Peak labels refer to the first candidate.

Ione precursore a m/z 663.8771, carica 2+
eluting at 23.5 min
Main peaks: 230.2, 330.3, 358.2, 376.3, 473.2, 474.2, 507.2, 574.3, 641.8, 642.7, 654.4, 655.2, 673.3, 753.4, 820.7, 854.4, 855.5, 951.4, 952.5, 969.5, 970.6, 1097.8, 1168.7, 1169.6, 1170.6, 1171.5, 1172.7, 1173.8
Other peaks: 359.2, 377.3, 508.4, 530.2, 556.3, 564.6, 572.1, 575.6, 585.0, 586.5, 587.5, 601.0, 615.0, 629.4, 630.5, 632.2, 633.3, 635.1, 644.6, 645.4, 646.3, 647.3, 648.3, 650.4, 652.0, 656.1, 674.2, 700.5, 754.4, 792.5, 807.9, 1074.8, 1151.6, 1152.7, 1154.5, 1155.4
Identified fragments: 376.3 is y1 +K(+229.16) | 507.2 is y2 +M | 654.4 is y3 +F | 753.4 is y4 +V | 854.4 is y5 +T | 969.5 is y6 +D | 358.2 is b1 +(+229.16)-Q | 473.2 is b2 +D | 574.3 is b3 +T | 673.3 is b4 +V | 951.4 is b6 +FM | 556.3 is b3-H2O | 330.3 is a1 | 645.4 is a4 | 792.5 is a5 | 474.2 is b2 13C | 508.4 is y2 13C | 674.2 is b4 13C | 754.4 is y4 13C | 855.5 is y5 13C | 970.6 is y6 13C
ID: (+229.16)-QDTVFMK(+229.16) (confidence 0.99)
Modifications: a TMT 6/10/11-plex tag on the N-terminus and a TMT 6/10/11-plex tag on K7; Theoretical neutral mass: 1325.7419 Da; Mass error: -1.7 ppm; Bonds covered: 6 of 6; Taxon: Homo sapiens; Stretches of unproven order: none

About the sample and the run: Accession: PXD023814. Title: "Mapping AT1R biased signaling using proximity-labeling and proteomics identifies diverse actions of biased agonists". The sample originates from Homo sapiens. Experimental condition: material: cells (streptavidin-enriched proximity-labeled proteins); genotype: doxycycline-inducible AT1R-APEX overexpression; extract: biotin-streptavidin enrichment; method: TMT multiplexed labeling, Orbitrap. The proteins underwent trypsin digestion. Ions fragmented via CID. Fragment m/z values are accurate only to about 0.5.